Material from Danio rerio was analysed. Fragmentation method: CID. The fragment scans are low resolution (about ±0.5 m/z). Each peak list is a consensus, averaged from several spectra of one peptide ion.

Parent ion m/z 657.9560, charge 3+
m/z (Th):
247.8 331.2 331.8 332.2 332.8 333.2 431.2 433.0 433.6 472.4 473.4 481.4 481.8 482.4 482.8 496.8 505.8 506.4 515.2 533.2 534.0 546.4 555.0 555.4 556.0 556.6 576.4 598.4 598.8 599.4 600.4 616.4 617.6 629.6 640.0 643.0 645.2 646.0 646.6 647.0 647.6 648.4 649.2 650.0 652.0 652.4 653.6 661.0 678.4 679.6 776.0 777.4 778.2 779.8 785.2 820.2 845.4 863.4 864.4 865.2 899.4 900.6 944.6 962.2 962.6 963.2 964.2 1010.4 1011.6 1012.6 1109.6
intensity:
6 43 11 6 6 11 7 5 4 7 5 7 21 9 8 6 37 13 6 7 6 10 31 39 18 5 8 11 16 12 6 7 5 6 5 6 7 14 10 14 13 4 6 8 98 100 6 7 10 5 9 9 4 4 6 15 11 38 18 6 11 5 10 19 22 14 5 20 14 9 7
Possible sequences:
* C(+57.02)SLTATNDVFSDPC(+57.02)AGTR (prob. 0.90)
Formula: C79H126N24O31S2
Share of listed intensity explained: 39%
Cleavages seen: 6 of 17
Stretches of unproven order: C1-A5, T6-V9, F10-S11, P13-A15, G16-T17
Matched peaks:
m/z 333.2: y3
m/z 331.2: y6++
m/z 1010.4: y9
m/z 505.8: y9++
m/z 533.2: b5
m/z 481.8: b9++
m/z 598.8: b11++
m/z 899.4: b17++
m/z 515.2: b5-H2O
m/z 776.0: b14-H2O++
m/z 546.4: b10-H2O++ or y10-H2O++
m/z 555.0: y10++ or b10++
m/z 845.4: b8-H2O or y8-H2O
m/z 863.4: y8 or b8
m/z 652.0: precursor-H2O+++
m/z 1011.6: y9 isotope